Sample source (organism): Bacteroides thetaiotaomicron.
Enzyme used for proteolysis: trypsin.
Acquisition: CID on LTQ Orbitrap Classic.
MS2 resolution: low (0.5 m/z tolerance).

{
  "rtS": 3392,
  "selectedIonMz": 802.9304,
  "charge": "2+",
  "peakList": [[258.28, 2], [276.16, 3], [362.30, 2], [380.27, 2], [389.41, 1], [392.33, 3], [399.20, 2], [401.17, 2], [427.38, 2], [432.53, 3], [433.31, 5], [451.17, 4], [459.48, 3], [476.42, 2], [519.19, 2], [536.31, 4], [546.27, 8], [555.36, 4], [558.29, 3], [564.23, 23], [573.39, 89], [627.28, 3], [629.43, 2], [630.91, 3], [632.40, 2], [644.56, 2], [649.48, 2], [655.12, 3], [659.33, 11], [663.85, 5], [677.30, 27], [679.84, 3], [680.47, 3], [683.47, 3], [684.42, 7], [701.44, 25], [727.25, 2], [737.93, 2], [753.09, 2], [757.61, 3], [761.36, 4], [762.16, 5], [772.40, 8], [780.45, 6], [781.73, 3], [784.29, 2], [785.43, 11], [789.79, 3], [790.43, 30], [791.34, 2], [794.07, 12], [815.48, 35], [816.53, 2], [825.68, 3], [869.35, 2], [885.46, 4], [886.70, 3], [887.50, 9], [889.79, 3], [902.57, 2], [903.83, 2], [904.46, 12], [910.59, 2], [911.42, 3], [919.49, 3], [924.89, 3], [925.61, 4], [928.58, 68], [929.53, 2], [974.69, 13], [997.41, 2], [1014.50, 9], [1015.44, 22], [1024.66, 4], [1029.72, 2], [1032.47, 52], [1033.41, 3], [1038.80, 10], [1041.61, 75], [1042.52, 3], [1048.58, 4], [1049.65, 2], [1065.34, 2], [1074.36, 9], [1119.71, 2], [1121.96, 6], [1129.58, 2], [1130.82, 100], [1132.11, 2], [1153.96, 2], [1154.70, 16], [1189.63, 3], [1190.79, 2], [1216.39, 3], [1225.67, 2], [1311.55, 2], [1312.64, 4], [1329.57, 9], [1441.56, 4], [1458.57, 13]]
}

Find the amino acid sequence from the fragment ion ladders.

The precursor is at m/z 802.9304, its charge is 2+, and its neutral mass is 1603.846 Da.

The y-ion series, read from the C-terminus, with a start of 19.018 (water plus a proton):
y2 276.16: +257.14 = possibly A + W, or E + K/Q, or R + T
y(n) 573.39: +297.23 = an unresolved gap
y(n) 701.44: +128.05 = K/Q
y(n) 815.48: +114.04 = N
y(n) 928.58: +113.10 = L/I
y(n) 1041.61: +113.03 = L/I
y(n) 1154.70: +113.09 = L/I
y(n) 1225.67: +70.97 = A
Intact peptide (MH+) less the final y ion: 379.18 = an unresolved gap

Reading from the N-terminal end, the b series starts at a proton (1.007):
b(n) 380.27: +379.26 = an unresolved gap
b(n) 451.17: +70.90 = A
b(n) 564.23: +113.06 = L/I
b(n) 677.30: +113.07 = L/I
b(n) 790.43: +113.13 = L/I
b(n) 904.46: +114.03 = N
b(n) 1032.47: +128.01 = K/Q
b(n) 1129.58: +97.11 = P
b(n) 1329.57: +199.99 = possibly A + E, or C + P, or L/I + S, or T + V
b(n) 1458.57: +129.00 = E
Difference between MH+ less water and the last b ion: 128.27 = K/Q

That gives <gap 379.26>ALLLN(K/Q)P<gap 199.99>E(K/Q); these steps do not settle the rest. Any L could be I.

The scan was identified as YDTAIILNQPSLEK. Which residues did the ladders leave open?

- YDT: calculated 379.138, observed 379.26
- SL: calculated 200.116, observed 199.99
Peptide mass: 1603.846 Da (calculated).

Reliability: high
Peak annotations: y2 (276.16), b3 (380.27), b4-H2O (433.31), b4 (451.17), a5 (536.31), b5-H2O (546.27), y5-H2O (555.36), b5 (564.23), y5 (573.39), b6-H2O (659.33), y12++ (663.85), b6 (677.30), y6-H2O (683.47), y6-NH3 (684.42), y6 (701.44), b7-H2O (772.40), b7 (790.43), b7 isotope (791.34), prec-H2O++ (794.07), y7 (815.48), y7 isotope (816.53), b8-NH3 (887.50), b8 (904.46), y8-NH3 (911.42), y8 (928.58), y8 isotope (929.53), b9-H2O (1014.50), b9-NH3 (1015.44), b9 (1032.47), b9 isotope (1033.41), y9 (1041.61), y9 isotope (1042.52), b10 (1129.58), y10 (1154.70), y11 (1225.67), b12-H2O (1311.55), b12-NH3 (1312.64), b12 (1329.57), b13 (1458.57)